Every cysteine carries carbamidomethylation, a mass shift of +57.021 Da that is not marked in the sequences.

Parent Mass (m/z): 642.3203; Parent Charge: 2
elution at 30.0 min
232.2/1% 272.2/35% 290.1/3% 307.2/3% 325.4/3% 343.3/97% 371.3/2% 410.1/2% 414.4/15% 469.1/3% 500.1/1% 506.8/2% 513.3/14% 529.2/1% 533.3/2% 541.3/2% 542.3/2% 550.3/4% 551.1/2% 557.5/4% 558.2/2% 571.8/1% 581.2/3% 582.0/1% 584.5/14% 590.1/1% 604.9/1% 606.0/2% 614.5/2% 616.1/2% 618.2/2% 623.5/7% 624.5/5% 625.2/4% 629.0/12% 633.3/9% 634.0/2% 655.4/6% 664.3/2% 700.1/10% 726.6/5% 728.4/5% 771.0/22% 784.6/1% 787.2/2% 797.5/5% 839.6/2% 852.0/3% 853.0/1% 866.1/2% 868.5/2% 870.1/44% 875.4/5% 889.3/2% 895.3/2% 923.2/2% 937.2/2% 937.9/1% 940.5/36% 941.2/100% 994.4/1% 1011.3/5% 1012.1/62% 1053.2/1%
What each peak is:
y2+: 272.2
y3+: 343.3
y4+: 414.4
y5+: 513.3
y6+: 584.5
y7+: 655.4
y8+: 726.6
y9+: 797.5
b7+: 629.0
b8+: 700.1
b10+: 870.1
b11+: 941.2
b5-H2O+: 469.1
precursor-H2O++: 633.3
What it could be:
* (ac)-GDNSAAAAAVAAPR (very strong)
Formula: C52H86N18O20
Backbone bonds with an ion: 8 of 13
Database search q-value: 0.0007
Organism: Oryza sativa

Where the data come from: The sample was sourced from Oryza sativa. Sample conditions: material: undifferentiated cultured cells; extract: tryptic digest; fraction: SCX flow-through. Enzymatic digestion was performed using trypsin. Peptides were fragmented with CID and the spectra were recorded on LTQ Orbitrap. Low-resolution MS/MS; allow 0.5 m/z on fragment masses.